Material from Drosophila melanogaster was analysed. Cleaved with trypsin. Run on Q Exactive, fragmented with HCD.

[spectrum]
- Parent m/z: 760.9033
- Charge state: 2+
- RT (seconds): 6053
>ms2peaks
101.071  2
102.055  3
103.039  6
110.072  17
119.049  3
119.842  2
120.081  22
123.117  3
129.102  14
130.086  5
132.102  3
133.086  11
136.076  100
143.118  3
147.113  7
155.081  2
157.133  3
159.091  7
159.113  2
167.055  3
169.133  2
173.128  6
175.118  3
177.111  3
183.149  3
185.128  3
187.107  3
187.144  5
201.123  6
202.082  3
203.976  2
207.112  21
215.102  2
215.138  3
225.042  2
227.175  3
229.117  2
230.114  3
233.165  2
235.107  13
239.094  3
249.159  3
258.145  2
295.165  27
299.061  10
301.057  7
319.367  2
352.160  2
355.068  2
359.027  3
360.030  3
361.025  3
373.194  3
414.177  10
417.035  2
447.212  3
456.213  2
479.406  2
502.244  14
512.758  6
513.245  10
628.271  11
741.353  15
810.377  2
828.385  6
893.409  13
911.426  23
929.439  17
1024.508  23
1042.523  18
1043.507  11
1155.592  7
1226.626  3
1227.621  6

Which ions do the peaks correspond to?
imm(Y) 136.076, y2 295.165, b9-H2O 1024.508, b8-H2O 911.426, imm(F) 120.081, AY-CO internal 207.112, b9 1042.523, imm(H) 110.072, b8 929.439, b6 741.353, AY internal 235.107, b5 628.271, b3 414.177, b4 513.245, b10 1155.592, IS-CO internal 173.128, IS internal 201.123, b7 828.385, b9-H2O++ 512.758, TI-CO internal 187.144, IA-CO internal 157.133, IA internal 185.128, VD-CO internal 187.107, imm(E) 102.055, b11 1226.626, II internal 227.175, TI internal 215.138, y1 132.102, b7-H2O 810.377, b8-H2O++ 456.213, DI internal 229.117, HVD internal 352.160, VD internal 215.102

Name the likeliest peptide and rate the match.
  FEHVDISTIIAYL, 0.99

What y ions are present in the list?
y1 and y2.

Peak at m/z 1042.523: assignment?
The ion b9 accounts for m/z 1042.523: the first 9 residues (FEHVDISTI), charge 1+.